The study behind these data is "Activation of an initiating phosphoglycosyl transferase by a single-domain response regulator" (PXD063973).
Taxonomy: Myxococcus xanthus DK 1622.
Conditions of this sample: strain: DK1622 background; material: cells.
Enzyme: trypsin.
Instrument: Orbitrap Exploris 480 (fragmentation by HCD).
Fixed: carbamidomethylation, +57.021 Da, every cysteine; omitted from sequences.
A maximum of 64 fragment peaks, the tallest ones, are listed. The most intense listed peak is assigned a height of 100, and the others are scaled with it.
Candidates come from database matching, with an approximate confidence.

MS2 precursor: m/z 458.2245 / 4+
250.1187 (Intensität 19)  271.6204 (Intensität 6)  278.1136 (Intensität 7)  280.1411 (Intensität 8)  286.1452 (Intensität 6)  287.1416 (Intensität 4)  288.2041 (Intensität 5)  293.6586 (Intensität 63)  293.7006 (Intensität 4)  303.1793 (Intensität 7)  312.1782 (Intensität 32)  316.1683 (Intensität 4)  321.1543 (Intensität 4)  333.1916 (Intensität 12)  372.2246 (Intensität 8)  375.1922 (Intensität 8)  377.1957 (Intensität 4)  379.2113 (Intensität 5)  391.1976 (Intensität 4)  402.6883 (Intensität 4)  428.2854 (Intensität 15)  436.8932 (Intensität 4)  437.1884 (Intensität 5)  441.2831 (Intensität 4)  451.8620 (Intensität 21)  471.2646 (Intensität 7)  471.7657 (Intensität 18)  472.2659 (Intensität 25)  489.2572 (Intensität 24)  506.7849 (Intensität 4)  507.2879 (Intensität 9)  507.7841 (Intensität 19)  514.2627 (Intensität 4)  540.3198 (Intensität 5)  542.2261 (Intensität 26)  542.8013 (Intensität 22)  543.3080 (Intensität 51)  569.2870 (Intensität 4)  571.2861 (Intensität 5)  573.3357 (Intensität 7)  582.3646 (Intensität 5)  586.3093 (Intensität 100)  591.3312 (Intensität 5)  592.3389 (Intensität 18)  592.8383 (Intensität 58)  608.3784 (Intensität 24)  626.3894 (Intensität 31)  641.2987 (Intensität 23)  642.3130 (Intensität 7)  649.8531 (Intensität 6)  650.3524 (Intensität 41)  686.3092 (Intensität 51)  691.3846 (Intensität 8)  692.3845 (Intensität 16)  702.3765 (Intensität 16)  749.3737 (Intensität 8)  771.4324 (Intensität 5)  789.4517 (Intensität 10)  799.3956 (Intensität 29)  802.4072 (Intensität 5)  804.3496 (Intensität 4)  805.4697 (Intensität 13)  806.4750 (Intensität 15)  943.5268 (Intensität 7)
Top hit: LREDGDLLNYVN[+0.9840]DHR, probability 0.95
Modified residues: deamidation on N12 | Formula: C77H120N24O28 | Calculated mass: 1828.8704 Da | Mass error: -0.8 ppm | Matched intensity: 19% | Bonds covered: 8 of 14 | Protein match: adenosine deaminase (add, Q1DC52) | Protein's organism: Myxococcus xanthus | Observed mass: 1828.869 Da
Explained peaks: [(271.62, "y4²⁺"), (286.15, "b5²⁺"), (312.18, "y2"), (321.15, "y5²⁺"), (391.20, "b7-H2O²⁺"), (402.69, "y6²⁺"), (514.26, "b4"), (542.23, "y4"), (571.29, "b5"), (641.30, "y5"), (686.31, "b6"), (799.40, "b7")]